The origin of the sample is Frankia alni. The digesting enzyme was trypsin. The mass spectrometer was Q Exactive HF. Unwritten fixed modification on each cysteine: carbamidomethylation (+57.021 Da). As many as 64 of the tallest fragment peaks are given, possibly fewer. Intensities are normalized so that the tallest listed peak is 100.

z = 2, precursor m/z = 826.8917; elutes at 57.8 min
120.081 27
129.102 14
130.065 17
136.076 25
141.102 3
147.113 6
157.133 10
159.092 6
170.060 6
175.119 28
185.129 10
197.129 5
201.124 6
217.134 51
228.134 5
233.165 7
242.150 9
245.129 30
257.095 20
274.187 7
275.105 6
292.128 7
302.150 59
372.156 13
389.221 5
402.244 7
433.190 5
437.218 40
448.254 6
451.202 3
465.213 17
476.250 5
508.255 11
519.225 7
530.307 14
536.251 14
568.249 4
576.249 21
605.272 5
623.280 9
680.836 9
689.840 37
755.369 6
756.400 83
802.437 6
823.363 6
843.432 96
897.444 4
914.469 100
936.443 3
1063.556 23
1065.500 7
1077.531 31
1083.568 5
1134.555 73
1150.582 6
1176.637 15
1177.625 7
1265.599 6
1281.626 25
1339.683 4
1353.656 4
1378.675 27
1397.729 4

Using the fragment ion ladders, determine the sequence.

Converting the precursor at m/z 826.8917 (2+) to neutral mass gives 1651.769 Da.

Start at 19.018 (water plus a proton) and follow the y series from the C-terminus:
y1 175.119: +156.101 = R
y2 274.187: +99.068 = V
y3 402.244: +128.057 = Q
y4 530.307: +128.063 = Q
y6 756.400: +226.093 = a gap that could be E + P
y7 843.432: +87.032 = S
y8 914.469: +71.037 = A
y9 1077.531: +163.062 = Y
y10 1134.555: +57.024 = G
y11 1281.626: +147.071 = F
y12 1378.675: +97.049 = P
Last y ion to MH+: 274.10 = possibly H + H

b series read N-terminus first; origin at a proton (1.007):
b? 275.105: +274.098 = a gap, not read here
b? 372.156: +97.051 = P
b? 519.225: +147.069 = F
b? 576.249: +57.024 = G

So far the sequence reads {274.098}PFGYAS{226.093}QQVR, with masses in place of the unread parts.

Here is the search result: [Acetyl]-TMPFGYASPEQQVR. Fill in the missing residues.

274.098: [Acetyl]-TM, 274.099 by calculation
226.093: PE, 226.095 by calculation
The peptide's calculated mass is 1651.766 Da.

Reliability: very strong
Peak annotations: y1 175.119 | y2 274.187 | y3 402.244 | y4 530.307 | y6 756.400 | y7 843.432 | y8 914.469 | y9 1077.531 | y10 1134.555 | y11 1281.626 | y12 1378.675 | y12++ 689.840 | y13++ 755.369 | b2 275.105 | b3 372.156 | b4 519.225 | b5 576.249 | y8-NH3 897.444 | y12-H2O++ 680.836 | b2-H2O 257.095 | int. PF-CO 217.134 | int. QV 228.134 | int. PF 245.129 | int. GYA 292.128 | int. PFG 302.150 | int. MPFG 433.190 | int. PFGY 465.213 | int. PFGYA 536.251 | int. PFGYAS 623.280 | immonium F 120.081 | immonium Y 136.076